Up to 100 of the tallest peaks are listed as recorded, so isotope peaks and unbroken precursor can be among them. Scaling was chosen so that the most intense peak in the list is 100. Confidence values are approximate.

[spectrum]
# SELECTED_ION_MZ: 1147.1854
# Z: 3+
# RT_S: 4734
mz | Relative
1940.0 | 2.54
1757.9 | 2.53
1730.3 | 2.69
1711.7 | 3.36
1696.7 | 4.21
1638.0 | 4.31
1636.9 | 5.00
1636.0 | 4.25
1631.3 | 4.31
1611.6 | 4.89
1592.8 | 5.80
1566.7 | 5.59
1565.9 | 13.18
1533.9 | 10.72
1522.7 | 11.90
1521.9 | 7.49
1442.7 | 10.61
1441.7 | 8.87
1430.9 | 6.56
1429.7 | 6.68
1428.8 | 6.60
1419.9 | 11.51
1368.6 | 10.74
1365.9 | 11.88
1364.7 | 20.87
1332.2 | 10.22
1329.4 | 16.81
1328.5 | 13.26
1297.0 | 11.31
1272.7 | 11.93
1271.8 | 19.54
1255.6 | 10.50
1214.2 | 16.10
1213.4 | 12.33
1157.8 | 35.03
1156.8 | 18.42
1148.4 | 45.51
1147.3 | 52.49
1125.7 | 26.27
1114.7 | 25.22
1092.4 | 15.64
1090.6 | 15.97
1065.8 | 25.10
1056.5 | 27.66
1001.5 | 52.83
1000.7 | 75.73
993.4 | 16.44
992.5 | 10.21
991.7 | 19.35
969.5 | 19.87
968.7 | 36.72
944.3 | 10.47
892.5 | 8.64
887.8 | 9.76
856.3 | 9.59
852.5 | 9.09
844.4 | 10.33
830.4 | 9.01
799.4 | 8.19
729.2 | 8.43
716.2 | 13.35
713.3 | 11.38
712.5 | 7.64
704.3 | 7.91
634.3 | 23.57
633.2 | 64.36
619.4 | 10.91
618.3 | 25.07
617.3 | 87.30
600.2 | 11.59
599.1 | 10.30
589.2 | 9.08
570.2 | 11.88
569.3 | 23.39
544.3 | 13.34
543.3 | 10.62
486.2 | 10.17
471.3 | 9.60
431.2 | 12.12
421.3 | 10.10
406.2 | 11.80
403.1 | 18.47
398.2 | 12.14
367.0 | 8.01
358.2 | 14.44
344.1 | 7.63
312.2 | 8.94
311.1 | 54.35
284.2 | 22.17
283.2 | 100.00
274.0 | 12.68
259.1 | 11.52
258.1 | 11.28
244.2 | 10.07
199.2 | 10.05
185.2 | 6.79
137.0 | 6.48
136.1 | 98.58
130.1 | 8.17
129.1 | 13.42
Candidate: YFSGEEADDIALEPEM[+15.9949]GKDAYTFQVPNMQK
Estimated confidence: high
Mods: oxidation on M16
Molecular formula: C151H223N35O53S2
Matched intensity: 36%
Cleavages seen: 15 of 29
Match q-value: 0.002
Labelled peaks: y1-H2O 129.1, imm Y 136.1, y2-NH3 258.1, a2 283.2, b2 311.1, b3 398.2, y3 406.2, y5 617.3, y5 isotope 618.3, b6 713.3, y6 716.2, y7 844.4, y15 2+ 887.8, y17 2+ 1000.7, y9 1092.4, y21 2+ 1213.4, y10 1255.6, y23 2+ 1328.5, y25-H2O 2+ 1419.9, y25 2+ 1428.8, y12 1441.7, y27 2+ 1521.9

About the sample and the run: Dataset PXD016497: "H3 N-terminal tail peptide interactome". Species sampled: Xenopus laevis. Experimental condition: material: egg extract; extract: biotinylated H3.3 N-terminal tail peptide pull-down, streptavidin beads. The protease here was trypsin. Note that the data were acquired on Orbitrap Fusion with HCD fragmentation. Fragment masses are of low resolution, good to about 0.5 m/z.